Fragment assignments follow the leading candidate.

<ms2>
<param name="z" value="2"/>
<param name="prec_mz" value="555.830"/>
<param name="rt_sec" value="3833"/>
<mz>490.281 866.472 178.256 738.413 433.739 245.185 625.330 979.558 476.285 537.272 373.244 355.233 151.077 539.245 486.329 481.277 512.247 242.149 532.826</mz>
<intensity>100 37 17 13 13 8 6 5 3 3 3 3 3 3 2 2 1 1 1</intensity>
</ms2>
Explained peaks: 245.185 = y2 +IL | 373.244 = y3 +Q | 486.329 = y4 +I | 512.247 = b4 | 625.330 = b5 +I | 738.413 = b6 +I | 866.472 = b7 +Q | 433.739 = b7^2+ | 979.558 = b8 +I | 490.281 = b8^2+ | 355.233 = y3-H2O | 481.277 = b8-H2O^2+ | 242.149 = internal IQ
Interpretation: RPEEIIQIL (confidence 0.99)
Calculated monoisotopic mass: 1109.6445 Da; Matched intensity: 86%; Bonds covered: 5 of 8; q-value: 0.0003; Protein match: MAGUK p55 subfamily member 7 (MPP7, Q5T2T1); Location: 197-205; Protein's organism: Homo sapiens; Residues the ladder does not order: R1-E4

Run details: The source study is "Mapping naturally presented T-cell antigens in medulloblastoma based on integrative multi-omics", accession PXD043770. The sample was sourced from Homo sapiens. Conditions of this sample: material: brain tumor tissue; clinical group: medulloblastoma; extract: HLA class I immunoprecipitation (W6/32). The workflow contained no protease digestion step. For these measurements the instrument was Orbitrap Fusion Lumos and fragmentation was done by CID.